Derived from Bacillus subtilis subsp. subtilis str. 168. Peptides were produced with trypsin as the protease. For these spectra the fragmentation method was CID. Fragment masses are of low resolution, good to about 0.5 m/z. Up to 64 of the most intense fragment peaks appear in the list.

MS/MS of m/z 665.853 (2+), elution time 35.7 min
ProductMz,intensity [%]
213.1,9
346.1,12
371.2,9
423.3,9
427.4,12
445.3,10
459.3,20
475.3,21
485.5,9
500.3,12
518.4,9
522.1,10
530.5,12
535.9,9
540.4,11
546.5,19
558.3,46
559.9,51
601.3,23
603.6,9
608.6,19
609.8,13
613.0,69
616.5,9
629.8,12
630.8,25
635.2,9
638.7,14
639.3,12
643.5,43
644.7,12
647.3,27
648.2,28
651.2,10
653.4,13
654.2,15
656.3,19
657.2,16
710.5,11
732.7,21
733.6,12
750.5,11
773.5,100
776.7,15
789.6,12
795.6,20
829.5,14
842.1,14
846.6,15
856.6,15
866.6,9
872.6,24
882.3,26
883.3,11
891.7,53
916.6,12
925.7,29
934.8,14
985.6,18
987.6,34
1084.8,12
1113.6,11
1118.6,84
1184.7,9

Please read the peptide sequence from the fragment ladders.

Precursor: m/z 665.853; charge: 2+; neutral mass: 1329.691 Da.

The y series is read from the C-terminus and starts from water plus a proton (19.018):
y 475.3: +456.3 = residues not identified by this step
y 546.5: +71.2 = A
y 773.5: +227.0 = a mass that would fit A + R, or K/Q + V, or L/I + N
y 872.6: +99.1 = V
y 987.6: +115.0 = D
y 1118.6: +131.0 = M
MH+ - last y ion: 212.1 = a mass that would fit D + P, or L/I + V

b ladder (N-terminus first), start = proton (1.007):
b2 213.1: +212.1 = a mass that would fit D + P, or L/I + V
b4 459.3: +246.2 = a mass that would fit D + M, or F + V, or M(+15.99) + V
b5 558.3: +99.0 = V
b 856.6: +298.3 = residues not identified by this step
b 985.6: +129.0 = E
b 1113.6: +128.0 = K/Q
b 1184.7: +71.1 = A
Taking water and the last b ion from MH+ leaves 128.0 = K/Q

Sequence with mass gaps: {212.1}MDV{227.0}AE(K/Q)A(K/Q).

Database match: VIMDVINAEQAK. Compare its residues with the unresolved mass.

VI accounts for the 212.1 gap (calc. 212.152).
IN accounts for the 227.0 gap (calc. 227.127).
Total: 1329.696 Da calculated, 1329.691 Da from the precursor.

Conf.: very high
Explained peaks:
m/z 213.1: b2
m/z 459.3: b4
m/z 475.3: y4
m/z 540.4: b5-18
m/z 546.5: y5
m/z 558.3: b5
m/z 559.9: y10^2+
m/z 616.5: y11^2+
m/z 653.4: b6-18
m/z 773.5: y7
m/z 856.6: b8
m/z 872.6: y8
m/z 985.6: b9
m/z 987.6: y9
m/z 1113.6: b10
m/z 1118.6: y10
m/z 1184.7: b11